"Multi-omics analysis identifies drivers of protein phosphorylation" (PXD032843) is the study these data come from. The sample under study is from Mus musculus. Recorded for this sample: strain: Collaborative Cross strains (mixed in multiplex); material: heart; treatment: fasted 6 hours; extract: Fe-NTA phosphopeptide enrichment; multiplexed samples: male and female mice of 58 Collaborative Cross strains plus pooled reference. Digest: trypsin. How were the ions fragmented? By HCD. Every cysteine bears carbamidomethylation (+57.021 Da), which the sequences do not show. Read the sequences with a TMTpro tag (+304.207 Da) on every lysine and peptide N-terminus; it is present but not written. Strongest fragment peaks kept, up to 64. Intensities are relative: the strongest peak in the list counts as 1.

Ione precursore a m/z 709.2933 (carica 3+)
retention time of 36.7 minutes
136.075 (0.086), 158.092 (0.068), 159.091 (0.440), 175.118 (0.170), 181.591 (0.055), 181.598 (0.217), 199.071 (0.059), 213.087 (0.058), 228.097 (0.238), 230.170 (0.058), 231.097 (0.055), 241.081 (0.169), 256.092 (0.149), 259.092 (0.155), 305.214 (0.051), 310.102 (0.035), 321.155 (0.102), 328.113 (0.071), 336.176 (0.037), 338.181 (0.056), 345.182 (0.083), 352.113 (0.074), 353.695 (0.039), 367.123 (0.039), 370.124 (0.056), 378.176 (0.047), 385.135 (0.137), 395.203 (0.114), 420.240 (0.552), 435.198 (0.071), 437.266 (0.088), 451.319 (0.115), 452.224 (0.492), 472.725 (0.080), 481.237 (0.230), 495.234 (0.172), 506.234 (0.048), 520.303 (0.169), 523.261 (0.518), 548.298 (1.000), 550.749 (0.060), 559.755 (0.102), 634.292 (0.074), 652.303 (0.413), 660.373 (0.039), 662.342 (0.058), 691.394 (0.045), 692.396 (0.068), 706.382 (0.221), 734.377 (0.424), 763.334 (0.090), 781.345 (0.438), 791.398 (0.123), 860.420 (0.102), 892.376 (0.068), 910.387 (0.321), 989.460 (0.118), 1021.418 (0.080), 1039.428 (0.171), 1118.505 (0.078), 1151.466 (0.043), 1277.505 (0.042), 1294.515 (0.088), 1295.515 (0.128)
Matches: {"DQWGS[Phospho]EEEEEAGGYR": "very high, 99%"}
Modifications: phosphorylation on S5; Chemical formula: C80[13C]7H126N21[15N]2O37P; Monoisotopic mass: 2124.8598 Da; Cleavages seen: 13 of 14; Taxon: Mus musculus
Ion assignments: 175.12 -> y1 | 338.18 -> y2 | 395.20 -> y3 | 452.22 -> y4 | 523.26 -> y5 | 652.30 -> y6 | 781.35 -> y7 | 910.39 -> y8 | 1039.43 -> y9 | 420.24 -> b1 | 548.30 -> b2 | 734.38 -> b3 | 791.40 -> b4 | 158.09 -> y1-17 | 321.16 -> y2-17 | 378.18 -> y3-17 | 435.20 -> y4-17 | 506.23 -> y5-17 | 634.29 -> y6-18 | 763.33 -> y7-18 | 892.38 -> y8-18 | 1021.42 -> y9-18 | 1294.52 -> y12-98 | 860.42 -> b5-98 | 989.46 -> b6-98 | 1118.51 -> b7-98 | 520.30 -> a2 | 706.38 -> a3 | 231.10 -> internal-EE-28 | 241.08 -> internal-EE-18 | 259.09 -> internal-EE | 136.08 -> immonium Y | 159.09 -> immonium W | 305.21 -> tag ion | 1295.52 -> y12-98 M+1